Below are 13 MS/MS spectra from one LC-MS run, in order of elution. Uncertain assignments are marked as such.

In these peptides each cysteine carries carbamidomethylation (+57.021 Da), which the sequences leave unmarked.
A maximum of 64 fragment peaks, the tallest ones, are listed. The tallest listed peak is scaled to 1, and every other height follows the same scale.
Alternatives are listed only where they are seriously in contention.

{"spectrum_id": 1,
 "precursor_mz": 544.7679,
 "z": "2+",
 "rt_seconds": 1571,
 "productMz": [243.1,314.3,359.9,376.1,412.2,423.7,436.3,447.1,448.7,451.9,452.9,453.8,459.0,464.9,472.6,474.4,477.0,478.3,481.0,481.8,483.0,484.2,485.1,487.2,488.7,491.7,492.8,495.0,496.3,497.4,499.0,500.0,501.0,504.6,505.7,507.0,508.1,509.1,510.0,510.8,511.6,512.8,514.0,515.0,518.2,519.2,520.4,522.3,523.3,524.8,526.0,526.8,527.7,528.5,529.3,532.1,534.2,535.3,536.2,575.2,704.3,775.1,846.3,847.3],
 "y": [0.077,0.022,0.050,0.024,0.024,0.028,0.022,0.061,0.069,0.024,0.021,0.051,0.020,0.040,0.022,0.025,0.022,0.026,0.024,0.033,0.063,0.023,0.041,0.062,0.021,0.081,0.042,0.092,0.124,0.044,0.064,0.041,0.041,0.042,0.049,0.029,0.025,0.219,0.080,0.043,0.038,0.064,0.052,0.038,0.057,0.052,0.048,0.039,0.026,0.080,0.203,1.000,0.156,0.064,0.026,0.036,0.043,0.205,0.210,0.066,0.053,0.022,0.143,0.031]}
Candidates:
* IEAAEQANSR, probability 0.90
Formula: C43H73N15O18
Matched intensity: 12%
Precursor neutral mass: 1087.521 Da
Residues the ladder does not order: I1-E2, Q6-A7, N8-R10
Ion assignments: y8 846.3, b5-H2O 496.3, b2 243.1, y5 575.2, y6 704.3, b5-H2O M+1 497.4, y8 M+1 847.3, y3 376.1

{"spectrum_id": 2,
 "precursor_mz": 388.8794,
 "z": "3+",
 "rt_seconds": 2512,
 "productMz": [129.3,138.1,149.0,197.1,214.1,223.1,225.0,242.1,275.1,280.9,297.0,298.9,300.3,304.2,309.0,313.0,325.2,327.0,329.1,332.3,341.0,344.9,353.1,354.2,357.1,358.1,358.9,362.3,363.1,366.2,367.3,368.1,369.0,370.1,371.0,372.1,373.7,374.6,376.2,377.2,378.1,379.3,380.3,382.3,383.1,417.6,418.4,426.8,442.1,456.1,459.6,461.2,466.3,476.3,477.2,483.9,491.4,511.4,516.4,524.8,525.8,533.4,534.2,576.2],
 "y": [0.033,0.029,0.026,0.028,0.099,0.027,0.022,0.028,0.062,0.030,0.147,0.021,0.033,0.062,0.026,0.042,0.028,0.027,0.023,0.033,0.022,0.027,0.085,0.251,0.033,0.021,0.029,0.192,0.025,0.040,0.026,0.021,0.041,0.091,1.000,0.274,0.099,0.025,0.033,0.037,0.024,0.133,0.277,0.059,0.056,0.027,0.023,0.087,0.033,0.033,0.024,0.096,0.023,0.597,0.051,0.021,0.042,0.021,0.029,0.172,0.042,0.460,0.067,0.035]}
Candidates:
* VNVEYGLDKK, probability 0.99
Formula: C52H85N13O17
Matched intensity: 32%
Precursor neutral mass: 1163.616 Da
Residues the ladder does not order: Y5-D8
Ion assignments: y8++ 476.3, y9++ 533.4, y6++ 362.3, b7-H2O++ 379.3, b2 214.1, y7++ 426.8, y6-H2O++ 353.1, y2 275.1, b3 313.0, b4 442.1

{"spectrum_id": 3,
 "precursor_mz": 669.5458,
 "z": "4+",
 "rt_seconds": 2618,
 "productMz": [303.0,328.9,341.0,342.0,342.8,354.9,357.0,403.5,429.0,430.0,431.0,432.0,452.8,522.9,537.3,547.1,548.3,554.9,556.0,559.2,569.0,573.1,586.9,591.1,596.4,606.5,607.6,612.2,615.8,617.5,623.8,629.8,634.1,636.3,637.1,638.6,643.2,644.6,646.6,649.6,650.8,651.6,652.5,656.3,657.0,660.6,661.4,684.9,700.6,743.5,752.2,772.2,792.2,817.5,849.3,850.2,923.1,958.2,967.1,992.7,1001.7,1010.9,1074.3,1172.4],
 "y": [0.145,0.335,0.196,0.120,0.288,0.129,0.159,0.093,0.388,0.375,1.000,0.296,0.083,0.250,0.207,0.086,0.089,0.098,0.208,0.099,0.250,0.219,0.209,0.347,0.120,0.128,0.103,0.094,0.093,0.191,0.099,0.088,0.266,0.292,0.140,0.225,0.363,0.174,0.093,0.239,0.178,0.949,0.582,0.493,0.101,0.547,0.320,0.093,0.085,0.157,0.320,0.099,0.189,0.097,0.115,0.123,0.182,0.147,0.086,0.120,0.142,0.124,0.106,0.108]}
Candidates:
* NGEDAEEKEAVVEDDSAGSSPNAAAGR, probability 0.99
Formula: C105H167N33O49
Matched intensity: 19%
Protein match: Uncharacterized protein (A0A220K8J2)
Precursor neutral mass: 2674.154 Da
Residues the ladder does not order: N1-A10, E13-S19, N22-A24, A25-R27
Ion assignments: y7 656.3, y7++ 328.9, y16++ 752.2, b12++ 636.3, b11++ 586.9, b10++ 537.3, y8 743.5, y3 303.0, b20++ 1010.9, b11 1172.4, y6 559.2, b19++ 967.1

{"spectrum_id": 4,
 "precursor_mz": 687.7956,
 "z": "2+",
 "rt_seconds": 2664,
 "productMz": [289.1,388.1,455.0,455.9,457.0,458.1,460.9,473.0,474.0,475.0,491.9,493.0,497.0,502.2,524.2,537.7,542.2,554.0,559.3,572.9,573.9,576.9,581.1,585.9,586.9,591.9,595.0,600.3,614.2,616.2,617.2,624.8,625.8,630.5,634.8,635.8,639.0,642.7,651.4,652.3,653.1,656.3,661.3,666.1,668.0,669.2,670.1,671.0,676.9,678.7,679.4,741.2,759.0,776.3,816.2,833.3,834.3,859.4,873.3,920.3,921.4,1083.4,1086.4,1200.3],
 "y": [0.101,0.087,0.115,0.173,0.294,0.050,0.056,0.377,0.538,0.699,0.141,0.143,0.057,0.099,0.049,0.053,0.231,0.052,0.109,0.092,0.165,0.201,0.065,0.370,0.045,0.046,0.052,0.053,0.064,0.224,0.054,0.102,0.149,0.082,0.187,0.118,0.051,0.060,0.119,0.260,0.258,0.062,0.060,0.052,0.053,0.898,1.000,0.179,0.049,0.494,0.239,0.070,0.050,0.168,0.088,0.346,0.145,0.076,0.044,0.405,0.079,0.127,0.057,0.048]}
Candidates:
* GFSYSGCGGNVNR, probability 0.99
Formula: C56H83N19O20S
Matched intensity: 33%
Protein match: BPTI/Kunitz inhibitor domain-containing protein (PMACD_LOCUS663, A0A821LFA1)
Precursor neutral mass: 1373.577 Da
Residues the ladder does not order: G1-F2
Ion assignments: parent-H2O++ 678.7, y9 920.3, y11++ 585.9, y8 833.3, y6 616.2, y11-H2O++ 576.9, y7 776.3, y8 M+1 834.3, y10 1083.4, b4 455.0, y5 559.3, y2 289.1, y4 502.2, b8 816.2, y3 388.1, y9 M+1 921.4, b7-H2O 741.2, b6-H2O 581.1, b11 1086.4, y9++ 460.9, y6 M+1 617.2, b5-H2O 524.2, b12 1200.3, b9 873.3

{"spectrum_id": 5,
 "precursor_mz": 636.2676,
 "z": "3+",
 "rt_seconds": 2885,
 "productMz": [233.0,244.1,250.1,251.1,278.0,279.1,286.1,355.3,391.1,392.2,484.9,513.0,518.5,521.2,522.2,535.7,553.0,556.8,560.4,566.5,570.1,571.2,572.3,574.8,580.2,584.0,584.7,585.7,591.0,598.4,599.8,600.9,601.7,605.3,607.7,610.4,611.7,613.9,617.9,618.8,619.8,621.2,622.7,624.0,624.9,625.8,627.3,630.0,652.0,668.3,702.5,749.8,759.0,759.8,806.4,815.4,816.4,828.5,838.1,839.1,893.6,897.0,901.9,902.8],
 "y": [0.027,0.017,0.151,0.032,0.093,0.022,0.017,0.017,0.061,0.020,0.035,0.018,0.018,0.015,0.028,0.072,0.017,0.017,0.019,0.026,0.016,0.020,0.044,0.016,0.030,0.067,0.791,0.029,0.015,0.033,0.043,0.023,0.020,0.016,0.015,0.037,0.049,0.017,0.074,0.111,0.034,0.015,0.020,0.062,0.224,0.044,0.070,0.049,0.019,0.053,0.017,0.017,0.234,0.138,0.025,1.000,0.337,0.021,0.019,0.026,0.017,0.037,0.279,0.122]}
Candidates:
* NYINTHYYEECGESK, probability 0.90
Formula: C82H115N21O30S
Matched intensity: 33%
Precursor neutral mass: 1905.781 Da
Residues the ladder does not order: N4-E9, C11-K15
Ion assignments: y13++ 815.4, y12++ 759.0, a2 250.1, b2 278.0, b3 391.1, b9++ 599.8, y14++ 897.0, y5 580.2, b3 M+1 392.2

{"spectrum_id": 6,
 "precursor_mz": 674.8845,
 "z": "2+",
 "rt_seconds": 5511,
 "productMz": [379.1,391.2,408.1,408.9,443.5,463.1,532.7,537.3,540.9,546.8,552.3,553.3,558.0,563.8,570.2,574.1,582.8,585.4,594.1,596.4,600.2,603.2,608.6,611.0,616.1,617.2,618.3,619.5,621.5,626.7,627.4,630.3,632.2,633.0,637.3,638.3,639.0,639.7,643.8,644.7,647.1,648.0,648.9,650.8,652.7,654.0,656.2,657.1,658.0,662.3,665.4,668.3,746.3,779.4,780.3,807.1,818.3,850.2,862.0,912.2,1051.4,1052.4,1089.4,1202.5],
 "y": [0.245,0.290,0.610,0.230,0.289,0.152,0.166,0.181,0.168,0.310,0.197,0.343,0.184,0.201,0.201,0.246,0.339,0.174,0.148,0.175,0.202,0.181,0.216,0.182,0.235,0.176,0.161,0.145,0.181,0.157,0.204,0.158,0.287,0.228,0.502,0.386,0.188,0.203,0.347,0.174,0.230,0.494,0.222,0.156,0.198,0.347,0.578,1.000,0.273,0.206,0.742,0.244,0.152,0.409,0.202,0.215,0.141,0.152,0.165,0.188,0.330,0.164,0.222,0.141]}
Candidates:
* ALISNAFQIMLK, probability 0.99
Formula: C62H105N15O16S
Matched intensity: 20%
Protein match: Armadillo repeat-containing domain-containing protein (PMACD_LOCUS5795, A0A821RE62)
Precursor neutral mass: 1347.754 Da
Residues the ladder does not order: A1-L2, S4-A6, Q8-I9
Ion assignments: parent-H2O++ 665.4, y6 779.4, y10++ 582.8, y9 1051.4, y3 391.2, y5 632.2, b10 1089.4, y6 M+1 780.3, b6 570.2, y9 M+1 1052.4, b11 1202.5

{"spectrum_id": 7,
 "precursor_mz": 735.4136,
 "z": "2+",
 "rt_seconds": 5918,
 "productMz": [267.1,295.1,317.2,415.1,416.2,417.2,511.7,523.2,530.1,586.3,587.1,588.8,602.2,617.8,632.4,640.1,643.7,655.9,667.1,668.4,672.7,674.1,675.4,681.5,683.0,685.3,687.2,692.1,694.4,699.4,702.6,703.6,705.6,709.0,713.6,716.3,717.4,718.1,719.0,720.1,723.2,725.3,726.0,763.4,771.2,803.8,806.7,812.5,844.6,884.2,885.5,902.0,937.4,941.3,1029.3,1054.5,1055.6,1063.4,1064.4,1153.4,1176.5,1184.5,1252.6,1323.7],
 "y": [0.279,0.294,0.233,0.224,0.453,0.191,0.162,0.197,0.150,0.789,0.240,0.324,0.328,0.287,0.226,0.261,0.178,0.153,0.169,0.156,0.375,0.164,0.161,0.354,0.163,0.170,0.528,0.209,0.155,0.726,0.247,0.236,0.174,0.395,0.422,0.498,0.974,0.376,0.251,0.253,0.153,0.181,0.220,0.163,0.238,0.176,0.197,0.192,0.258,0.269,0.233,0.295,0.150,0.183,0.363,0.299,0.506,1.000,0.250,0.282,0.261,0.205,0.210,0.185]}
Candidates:
* DGLEDQLLGIVVAK, probability 0.99
Formula: C65H112N16O22
Matched intensity: 28%
Precursor neutral mass: 1468.813 Da
Residues the ladder does not order: D1-E4
Ion assignments: y6 586.3, y7 699.4, y10 1055.6, y4 416.2, b10 1054.5, b11 1153.4, b8 884.2, b6-H2O 640.1, b7 771.2, y3 317.2, b4 415.1, b12 1252.6, y8 812.5, b13 1323.7, b9 941.3, b5 530.1

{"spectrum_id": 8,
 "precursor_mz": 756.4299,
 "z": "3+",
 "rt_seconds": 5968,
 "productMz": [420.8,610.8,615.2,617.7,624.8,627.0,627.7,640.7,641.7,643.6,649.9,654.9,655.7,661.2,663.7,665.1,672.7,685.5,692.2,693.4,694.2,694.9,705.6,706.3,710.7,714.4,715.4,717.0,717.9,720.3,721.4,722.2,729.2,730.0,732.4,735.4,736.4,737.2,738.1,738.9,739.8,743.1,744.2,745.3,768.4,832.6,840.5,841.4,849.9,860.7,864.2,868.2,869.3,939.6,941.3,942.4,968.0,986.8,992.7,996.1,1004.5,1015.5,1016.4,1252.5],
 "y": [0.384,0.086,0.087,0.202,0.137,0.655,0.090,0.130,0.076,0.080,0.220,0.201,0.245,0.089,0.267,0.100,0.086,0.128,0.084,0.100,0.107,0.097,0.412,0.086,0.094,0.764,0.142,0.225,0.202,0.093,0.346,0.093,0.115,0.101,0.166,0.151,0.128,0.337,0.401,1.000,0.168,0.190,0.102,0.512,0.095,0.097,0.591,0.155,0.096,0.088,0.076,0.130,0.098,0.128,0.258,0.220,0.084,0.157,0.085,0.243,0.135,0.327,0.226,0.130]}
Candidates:
* NYLINHIFPTLTPALLEVAK, probability 0.90
Formula: C108H171N25O28
Matched intensity: 37%
Precursor neutral mass: 2266.268 Da
Residues the ladder does not order: N1-I7, P9-L11, P13-K20
Ion assignments: b12++ 714.4, y12++ 627.0, y8 840.5, b12-H2O++ 705.6, y8++ 420.8, b6-H2O 737.2, b8 1015.5, b11++ 663.7, y9 941.3, b8 M+1 1016.4, b11-H2O++ 654.9, y8 M+1 841.4, b7 868.2, y12 1252.5

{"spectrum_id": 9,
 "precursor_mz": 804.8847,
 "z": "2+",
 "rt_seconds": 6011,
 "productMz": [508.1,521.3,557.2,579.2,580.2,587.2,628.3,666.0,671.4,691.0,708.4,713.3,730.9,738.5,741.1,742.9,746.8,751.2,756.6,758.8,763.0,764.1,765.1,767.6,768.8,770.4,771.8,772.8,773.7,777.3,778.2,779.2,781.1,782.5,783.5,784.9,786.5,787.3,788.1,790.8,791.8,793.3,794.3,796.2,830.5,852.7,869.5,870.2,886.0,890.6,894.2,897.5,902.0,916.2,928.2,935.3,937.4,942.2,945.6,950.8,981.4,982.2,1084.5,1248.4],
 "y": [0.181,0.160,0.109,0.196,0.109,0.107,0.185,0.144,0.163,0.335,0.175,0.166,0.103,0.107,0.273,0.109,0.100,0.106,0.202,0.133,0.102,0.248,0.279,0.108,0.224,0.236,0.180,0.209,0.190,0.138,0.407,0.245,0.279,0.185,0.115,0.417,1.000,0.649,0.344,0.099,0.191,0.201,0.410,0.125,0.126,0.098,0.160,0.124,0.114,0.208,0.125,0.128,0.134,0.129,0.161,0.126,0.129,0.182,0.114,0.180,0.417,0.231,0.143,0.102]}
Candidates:
* DLATNLSEWAFGER, probability 0.90
Formula: C71H105N19O24
Matched intensity: 17%
Precursor neutral mass: 1607.755 Da
Residues the ladder does not order: D1-L2, A3-L6, G12-R14
Ion assignments: y8 981.4, y12++ 691.0, y6 765.1, y8 M+1 982.2, y5 579.2, b6 628.3, y4 508.1, b10-NH3 1084.5, y7 894.2, b11 1248.4

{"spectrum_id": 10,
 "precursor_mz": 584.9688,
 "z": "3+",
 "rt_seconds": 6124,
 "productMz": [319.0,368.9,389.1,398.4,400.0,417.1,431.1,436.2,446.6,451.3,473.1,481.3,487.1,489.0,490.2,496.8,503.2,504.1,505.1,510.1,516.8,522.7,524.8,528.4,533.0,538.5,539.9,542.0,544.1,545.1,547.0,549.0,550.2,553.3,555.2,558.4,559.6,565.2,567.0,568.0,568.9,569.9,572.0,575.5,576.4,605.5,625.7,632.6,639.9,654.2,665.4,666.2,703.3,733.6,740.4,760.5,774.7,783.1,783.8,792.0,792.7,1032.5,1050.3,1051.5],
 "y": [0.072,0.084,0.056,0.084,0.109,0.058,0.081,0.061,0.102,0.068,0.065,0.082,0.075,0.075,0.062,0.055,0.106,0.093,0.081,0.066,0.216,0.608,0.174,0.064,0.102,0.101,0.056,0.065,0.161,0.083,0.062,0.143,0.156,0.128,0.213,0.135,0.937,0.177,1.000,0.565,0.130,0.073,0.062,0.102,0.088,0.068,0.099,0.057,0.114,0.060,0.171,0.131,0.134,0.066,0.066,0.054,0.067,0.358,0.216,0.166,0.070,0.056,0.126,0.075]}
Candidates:
* GLAYNEIMSALSNTLR, probability 0.90
Formula: C75H125N21O25S
Matched intensity: 16%
Protein match: Uncharacterized protein (PMACD_LOCUS7895, A0A821SMJ2)
Precursor neutral mass: 1751.885 Da
Residues the ladder does not order: G1-L2, A3-E6, S9-A10, L11-S12, T14-R16
Ion assignments: b10-H2O++ 516.8, y14++ 792.0, y6 703.3, y10++ 553.3, b10 1050.3, y4 503.2, b8++ 446.6, b12++ 625.7, b9-H2O++ 481.3, y8++ 431.1, b10 M+1 1051.5, y3 389.1, b10-H2O 1032.5, y9++ 496.8

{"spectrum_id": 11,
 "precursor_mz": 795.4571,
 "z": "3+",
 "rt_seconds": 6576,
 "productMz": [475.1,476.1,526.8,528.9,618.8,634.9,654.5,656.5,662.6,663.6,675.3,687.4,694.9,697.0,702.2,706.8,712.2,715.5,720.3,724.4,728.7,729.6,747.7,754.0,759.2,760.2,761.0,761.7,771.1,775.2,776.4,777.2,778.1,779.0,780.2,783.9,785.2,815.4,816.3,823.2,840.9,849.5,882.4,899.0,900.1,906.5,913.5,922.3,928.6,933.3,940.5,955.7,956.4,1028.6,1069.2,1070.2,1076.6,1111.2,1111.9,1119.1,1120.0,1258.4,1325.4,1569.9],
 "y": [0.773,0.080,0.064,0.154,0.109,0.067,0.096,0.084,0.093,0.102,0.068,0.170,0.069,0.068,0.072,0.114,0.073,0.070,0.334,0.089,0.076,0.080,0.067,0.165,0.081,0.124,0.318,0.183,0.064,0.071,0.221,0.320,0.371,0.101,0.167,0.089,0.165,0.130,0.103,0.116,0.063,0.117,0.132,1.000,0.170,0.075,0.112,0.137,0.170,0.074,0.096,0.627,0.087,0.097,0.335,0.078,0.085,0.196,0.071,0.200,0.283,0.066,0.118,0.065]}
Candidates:
* LTTIQGSLVEDVSLIQVLNITK, probability 0.60
Precursor neutral mass: 2383.349 Da
Ion assignments: b17++ 899.0, y4 475.1, b18++ 955.7, b20++ 1069.2, b14-H2O++ 720.3, b21++ 1120.0, b15-H2O++ 776.4, y8 928.6, y6 687.4, y7 815.4, b16++ 849.5, b9 913.5, y20-H2O++ 1076.6, y4 M+1 476.1, b15 1569.9

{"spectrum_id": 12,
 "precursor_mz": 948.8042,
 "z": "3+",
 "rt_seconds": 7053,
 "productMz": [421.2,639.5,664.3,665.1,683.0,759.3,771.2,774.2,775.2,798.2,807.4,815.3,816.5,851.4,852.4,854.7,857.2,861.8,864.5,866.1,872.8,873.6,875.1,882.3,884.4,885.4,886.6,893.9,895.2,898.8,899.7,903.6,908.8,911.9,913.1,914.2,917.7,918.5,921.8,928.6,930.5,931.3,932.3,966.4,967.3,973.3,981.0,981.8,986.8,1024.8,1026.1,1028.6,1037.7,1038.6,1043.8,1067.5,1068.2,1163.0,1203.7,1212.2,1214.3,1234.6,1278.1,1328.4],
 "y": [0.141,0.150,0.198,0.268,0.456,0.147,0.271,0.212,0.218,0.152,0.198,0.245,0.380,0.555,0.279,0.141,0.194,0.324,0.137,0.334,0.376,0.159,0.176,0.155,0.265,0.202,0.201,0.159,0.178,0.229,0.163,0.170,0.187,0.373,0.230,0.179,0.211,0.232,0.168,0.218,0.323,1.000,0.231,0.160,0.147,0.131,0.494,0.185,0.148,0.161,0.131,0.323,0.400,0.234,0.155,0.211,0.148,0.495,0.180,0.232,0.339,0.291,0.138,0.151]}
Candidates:
* LSALGESIITEFQQLM(ox)TDPDAFVFR, probability 0.90
Formula: C128H198N30O41S
Matched intensity: 26%
Precursor neutral mass: 2843.391 Da
Residues the ladder does not order: L1-I8, F12-Q14, P19-F22, V23-R25
Ion assignments: y7 851.4, y16++ 981.0, y17++ 1037.7, y10 1214.3, y14++ 866.1, y15++ 930.5, y7 M+1 852.4, b8 771.2, b9 884.4, y9 1067.5, y11++ 664.3, y8 966.4, b14++ 759.3, y3 421.2

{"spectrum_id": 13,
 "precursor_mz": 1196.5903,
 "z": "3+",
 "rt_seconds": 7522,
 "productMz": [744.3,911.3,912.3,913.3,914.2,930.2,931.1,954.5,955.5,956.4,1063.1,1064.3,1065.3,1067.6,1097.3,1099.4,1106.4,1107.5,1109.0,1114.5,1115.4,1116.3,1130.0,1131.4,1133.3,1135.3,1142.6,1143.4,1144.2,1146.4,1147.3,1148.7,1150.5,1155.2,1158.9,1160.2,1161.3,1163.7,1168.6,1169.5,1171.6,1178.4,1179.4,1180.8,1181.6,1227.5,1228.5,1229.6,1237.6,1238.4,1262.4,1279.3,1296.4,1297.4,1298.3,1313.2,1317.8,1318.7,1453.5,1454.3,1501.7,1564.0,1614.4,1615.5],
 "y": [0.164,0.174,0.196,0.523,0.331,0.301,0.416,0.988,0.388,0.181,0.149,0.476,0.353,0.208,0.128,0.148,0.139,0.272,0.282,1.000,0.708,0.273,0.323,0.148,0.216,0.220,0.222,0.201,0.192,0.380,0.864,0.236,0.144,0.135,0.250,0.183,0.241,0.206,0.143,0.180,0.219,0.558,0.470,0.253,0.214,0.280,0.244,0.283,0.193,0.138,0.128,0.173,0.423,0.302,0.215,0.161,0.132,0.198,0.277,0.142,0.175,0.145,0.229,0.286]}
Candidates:
* YLCDMPANVMTPAGLAQEALDVLCPLGVQVSVR, probability 0.60
Precursor neutral mass: 3586.749 Da
Ion assignments: y10 1114.5, y9 954.5, y10 M+1 1115.4, b9 1064.3, b11 1296.4, y9 M+1 955.5, y22++ 1146.4, b9 M+1 1065.3, b11 M+1 1297.4, y11 1227.5, y28++ 1453.5, b22++ 1180.8, y11 M+1 1228.5, b30++ 1614.4, b23++ 1237.6, b11-NH3 1279.3, y7 744.3, b21++ 1131.4, b24++ 1317.8, y24++ 1262.4

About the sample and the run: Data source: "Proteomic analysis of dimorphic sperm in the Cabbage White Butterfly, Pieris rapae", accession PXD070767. The sample was prepared from Pieris rapae rapae. Conditions of this sample: health: wild-caught adult male. Proteolysis: trypsin. Run on Orbitrap Fusion Lumos, fragmented with CID. The fragment scans are low resolution (about ±0.5 m/z).